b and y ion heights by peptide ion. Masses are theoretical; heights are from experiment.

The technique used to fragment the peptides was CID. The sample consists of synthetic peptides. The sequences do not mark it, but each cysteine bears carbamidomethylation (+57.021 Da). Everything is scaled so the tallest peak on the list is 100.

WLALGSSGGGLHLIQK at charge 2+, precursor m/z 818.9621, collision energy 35
275.171  8 [y2], 300.171  25 [b2], 371.208  34 [b3], 388.255  16 [y3], 433.266  4 [y8^2+], 484.292  13 [b4], 501.340  13 [y4], 505.293  4 [y10^2+],
541.313  10 [b5], 548.809  6 [y11^2+], 568.796  5 [b12^2+], 577.320  8 [y12^2+], 625.338  8 [b13^2+], 628.345  6 [b6], 633.862  49 [y13^2+], 638.398  30 [y5],
669.380  95 [y14^2+], 681.880  13 [b14^2+], 715.377  16 [b7], 725.922  18 [y15^2+], 745.909  16 [b15^2+], 751.482  16 [y6], 772.399  8 [b8], 808.504  9 [y7],
829.420  1 [b9], 865.525  14 [y8], 886.442  6 [b10], 922.547  40 [y9], 999.526  9 [b11], 1009.579  43 [y10], 1096.611  32 [y11], 1136.585  23 [b12],
1153.632  100 [y12], 1249.669  32 [b13], 1266.716  36 [y13], 1337.754  27 [y14], 1362.753  31 [b14], 1490.811  17 [b15]

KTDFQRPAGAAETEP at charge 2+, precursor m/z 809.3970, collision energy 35
345.177  3 [b3], 492.245  1 [b4], 572.299  2 [b11^2+], 636.820  9 [b12^2+], 687.344  11 [b13^2+], 745.336  17 [y8], 751.865  100 [b14^2+], 776.405  8 [b6],
842.389  3 [y9], 944.495  3 [b8], 998.490  3 [y10], 1072.553  3 [b10], 1126.549  2 [y11], 1143.591  3 [b11], 1272.633  4 [b12], 1273.617  9 [y12],
1373.681  1 [b13], 1388.644  2 [y13], 1489.692  2 [y14], 1502.723  1 [b14]

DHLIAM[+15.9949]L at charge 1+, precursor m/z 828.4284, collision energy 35
253.093  10 [b2], 279.137  5 [y2], 350.174  5 [y3], 366.177  65 [b3], 463.258  9 [y4], 479.261  52 [b4], 550.298  52 [b5], 576.343  22 [y5],
697.334  100 [b6], 713.401  16 [y6]

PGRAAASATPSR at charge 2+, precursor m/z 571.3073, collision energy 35
175.119  14 [y1], 262.151  3 [y2], 311.183  35 [b3], 341.685  3 [b8^2+], 359.204  33 [y3], 382.220  8 [b4], 392.209  3 [b9^2+], 416.220  5 [y9^2+],
453.257  6 [b5], 460.251  16 [y4], 484.251  3 [b11^2+], 494.270  27 [y10^2+], 522.781  13 [y11^2+], 524.294  13 [b6], 531.289  27 [y5], 611.326  5 [b7],
618.321  38 [y6], 682.363  13 [b8], 689.358  35 [y7], 760.395  36 [y8], 783.411  70 [b9], 831.432  100 [y9], 967.496  19 [b11]

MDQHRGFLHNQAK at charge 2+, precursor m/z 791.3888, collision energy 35
346.208  7 [y3], 363.161  3 [b6^2+], 436.695  4 [b7^2+], 460.251  13 [y4], 512.192  2 [b4], 561.767  7 [b9^2+], 597.310  18 [y5], 604.326  18 [y10^2+],
618.788  29 [b10^2+], 668.293  100 [b5], 682.817  56 [b11^2+], 710.394  18 [y6], 718.336  94 [b12^2+], 725.315  2 [b6], 725.869  7 [y12^2+], 857.463  2 [y7],
872.383  15 [b7], 914.484  12 [y8], 985.467  38 [b8], 1070.585  7 [y9], 1122.526  27 [b9], 1236.569  12 [b10], 1364.628  4 [b11]

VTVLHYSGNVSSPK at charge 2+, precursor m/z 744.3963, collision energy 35
244.166  11 [y2], 300.192  4 [b3], 331.198  30 [y3], 388.201  1 [y8^2+], 400.719  4 [b7^2+], 413.276  8 [b4], 418.230  7 [y4], 429.229  2 [b8^2+],
469.733  2 [y9^2+], 486.251  2 [b9^2+], 517.298  5 [y5], 538.262  58 [y10^2+], 550.335  30 [b5], 579.301  4 [b11^2+], 594.804  21 [y11^2+], 622.817  1 [b12^2+],
631.341  10 [y6], 644.338  25 [y12^2+], 671.344  9 [b13^2+], 688.362  21 [y7], 694.862  23 [y13^2+], 713.398  42 [b6], 775.394  55 [y8], 800.430  9 [b7],
857.452  3 [b8], 938.458  100 [y9], 971.495  3 [b9], 1070.563  15 [b10], 1075.517  71 [y10], 1157.595  8 [b11], 1188.601  12 [y11], 1244.627  16 [b12],
1287.669  5 [y12], 1341.680  2 [b13]

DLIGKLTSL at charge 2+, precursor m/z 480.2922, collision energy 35
219.134  9 [y2], 229.118  53 [b2], 320.182  3 [y3], 342.202  42 [b3], 366.237  18 [y7^2+], 399.224  3 [b4], 414.745  3 [b8^2+], 422.779  2 [y8^2+],
433.266  4 [y4], 527.319  3 [b5], 561.361  3 [y5], 618.382  100 [y6], 640.403  4 [b6], 731.466  82 [y7], 741.451  15 [b7], 828.483  9 [b8]

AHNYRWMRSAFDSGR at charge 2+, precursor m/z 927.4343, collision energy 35
319.172  28 [y3], 642.311  3 [b5], 739.337  8 [y7], 768.352  72 [b12^2+], 823.386  6 [y13^2+], 840.378  100 [b14^2+], 891.916  6 [y14^2+], 895.438  8 [y8],
1115.532  6 [b8], 1535.696  31 [b12]

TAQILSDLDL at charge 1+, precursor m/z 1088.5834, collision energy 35
414.235  5 [b4], 527.319  22 [b5], 562.272  1 [y5], 614.351  8 [b6], 675.356  12 [y6], 729.378  29 [b7], 788.440  8 [y7], 842.462  100 [b8],
916.499  8 [y8], 957.489  91 [b9]

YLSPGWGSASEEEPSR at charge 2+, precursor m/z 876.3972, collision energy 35
359.204  6 [y3], 364.187  2 [b3], 488.246  3 [y4], 617.289  5 [y5], 646.281  1 [y12^2+], 694.807  100 [y13^2+], 704.340  4 [b6], 738.323  56 [y14^2+],
746.332  2 [y6], 761.362  1 [b7], 833.364  6 [y7], 904.401  4 [y8], 919.431  1 [b9], 991.433  5 [y9], 1048.454  21 [y10], 1234.533  3 [y11],
1264.548  1 [b12], 1291.555  2 [y12], 1388.608  8 [y13], 1393.591  3 [b13], 1475.640  3 [y14]

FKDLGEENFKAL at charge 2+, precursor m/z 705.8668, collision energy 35
276.171  12 [b2], 331.234  5 [y3], 391.198  11 [b3], 478.302  4 [y4], 504.282  12 [b4], 540.753  3 [b9^2+], 561.303  6 [b5], 568.285  3 [y10^2+],
592.345  11 [y5], 604.801  34 [b10^2+], 632.333  17 [y11^2+], 640.320  100 [b11^2+], 690.346  20 [b6], 721.388  6 [y6], 819.388  11 [b7], 850.430  11 [y7],
907.452  23 [y8], 933.431  15 [b8], 1020.536  15 [y9], 1080.500  32 [b9], 1135.563  32 [y10], 1208.595  10 [b10]